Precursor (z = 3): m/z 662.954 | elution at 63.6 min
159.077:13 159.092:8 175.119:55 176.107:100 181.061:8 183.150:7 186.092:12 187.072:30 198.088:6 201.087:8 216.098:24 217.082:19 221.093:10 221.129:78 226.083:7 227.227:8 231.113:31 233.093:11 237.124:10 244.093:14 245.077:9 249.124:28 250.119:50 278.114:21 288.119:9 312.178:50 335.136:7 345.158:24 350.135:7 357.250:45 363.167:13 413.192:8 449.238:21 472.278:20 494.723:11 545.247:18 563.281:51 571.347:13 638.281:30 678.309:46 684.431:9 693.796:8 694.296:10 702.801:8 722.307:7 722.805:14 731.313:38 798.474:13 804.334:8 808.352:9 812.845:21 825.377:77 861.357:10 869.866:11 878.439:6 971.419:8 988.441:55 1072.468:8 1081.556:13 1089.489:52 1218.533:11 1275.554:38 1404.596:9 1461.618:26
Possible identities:
1. FTNYGEGETYFDNHHR - very strong
Elemental formula: C88H115N25O29
Theoretical neutral mass: 1985.8293 Da
Explained intensity: 77%
Cleavages seen: 14 of 15
Taxon: Danio rerio
Cleavage: one end was not made by the enzyme
Stretches of unproven order: F1-T2
Labelled peaks:
mz,ion
221.129,a2
825.377,y6
175.119,y1
988.441,y7
1089.489,y8
563.281,y4
312.178,y2
250.119,internal-NY-CO
678.309,y5
731.313,y12++
1275.554,y10
231.113,b2-H2O
638.281,y10++
187.072,internal-GE
249.124,b2
1461.618,y12
216.098,internal-TN
345.158,b3-H2O
449.238,y3
278.114,internal-NY
812.845,y13++
545.247,y8++
244.093,internal-GEG
722.805,y12-NH3++
159.077,internal-GE-CO
363.167,b3
869.866,y14++
494.723,y7++
1218.533,y9
221.093,internal-YG
861.357,y14-NH3++
694.296,y11-H2O++ M+1
288.119,internal-GET
808.352,y6-NH3
1404.596,y11
1072.468,y8-NH3
702.801,y11++
413.192,y6++
804.334,y13-NH3++
693.796,y11-H2O++
971.419,y7-NH3
335.136,internal-NYG
226.083,internal-GEG-H2O
350.135,internal-YGE
722.307,y12-H2O++
198.088,internal-TN-H2O

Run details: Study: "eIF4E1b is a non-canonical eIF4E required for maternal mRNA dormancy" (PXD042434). Taxonomy: Danio rerio. For digestion, trypsin was used. Precursor fragmentation: HCD.